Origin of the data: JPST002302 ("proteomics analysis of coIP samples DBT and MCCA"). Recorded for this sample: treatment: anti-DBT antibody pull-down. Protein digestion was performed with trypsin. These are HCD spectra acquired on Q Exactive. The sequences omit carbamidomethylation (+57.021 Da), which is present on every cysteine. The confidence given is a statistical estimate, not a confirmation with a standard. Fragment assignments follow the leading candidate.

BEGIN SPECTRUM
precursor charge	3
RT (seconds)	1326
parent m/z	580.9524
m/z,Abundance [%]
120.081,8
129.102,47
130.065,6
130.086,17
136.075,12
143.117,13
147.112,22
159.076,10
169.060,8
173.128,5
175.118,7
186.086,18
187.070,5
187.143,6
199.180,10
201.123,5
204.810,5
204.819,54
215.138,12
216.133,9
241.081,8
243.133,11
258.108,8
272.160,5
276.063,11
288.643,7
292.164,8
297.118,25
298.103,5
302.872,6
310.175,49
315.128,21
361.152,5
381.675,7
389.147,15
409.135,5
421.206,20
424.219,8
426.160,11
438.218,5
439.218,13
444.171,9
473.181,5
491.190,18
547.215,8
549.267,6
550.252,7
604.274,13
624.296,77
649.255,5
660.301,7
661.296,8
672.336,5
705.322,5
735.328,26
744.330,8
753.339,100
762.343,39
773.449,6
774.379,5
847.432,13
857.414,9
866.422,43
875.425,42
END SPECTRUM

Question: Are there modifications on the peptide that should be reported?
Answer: The answer is no.

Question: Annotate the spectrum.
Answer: 147.112 [y1]; 310.175 [y2]; 439.218 [y3]; 624.296 [y5]; 753.339 [y6]; 866.422 [y7]; 216.133 [b2]; 491.190 [b4]; 604.274 [b5]; 705.322 [b6]; 762.343 [b7]; 381.675 [b7^2+]; 875.425 [b8]; 438.218 [b8^2+]; 129.102 [y1-H2O]; 130.086 [y1-NH3]; 292.164 [y2-H2O]; 421.206 [y3-H2O]; 549.267 [y4-H2O]; 550.252 [y4-NH3]; 735.328 [y6-H2O]; 473.181 [b4-H2O]; 744.330 [b7-H2O]; 857.414 [b8-H2O]; 847.432 [a8]; 159.076 [internal TG]; 169.060 [internal EG-H2O]; 186.086 [internal GQ]; 187.070 [internal EG]; 187.143 [internal IT-CO]; 215.138 [internal IT]; 243.133 [internal IE]; 258.108 [internal QE]; 272.160 [internal ITG]; 276.063 [internal CD]; 297.118 [internal EGQ-H2O]; 315.128 [internal EGQ]; 389.147 [internal CDI]; 444.171 [internal EGQE]; 136.075 [imm. Y]

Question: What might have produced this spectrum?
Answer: SKCDITGLIEGQEYK
ID confidence: confident

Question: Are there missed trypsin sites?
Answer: 1, on the C-terminal side of K2.

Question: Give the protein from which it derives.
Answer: Titin (Ttn, A2ASS6), residues 17041 to 17055.

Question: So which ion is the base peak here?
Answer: m/z 753.339 is y6: the last 6 residues (EGQEYK), charge 1+.

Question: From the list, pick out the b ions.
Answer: b2, b4, b5, b6, b7 and b8.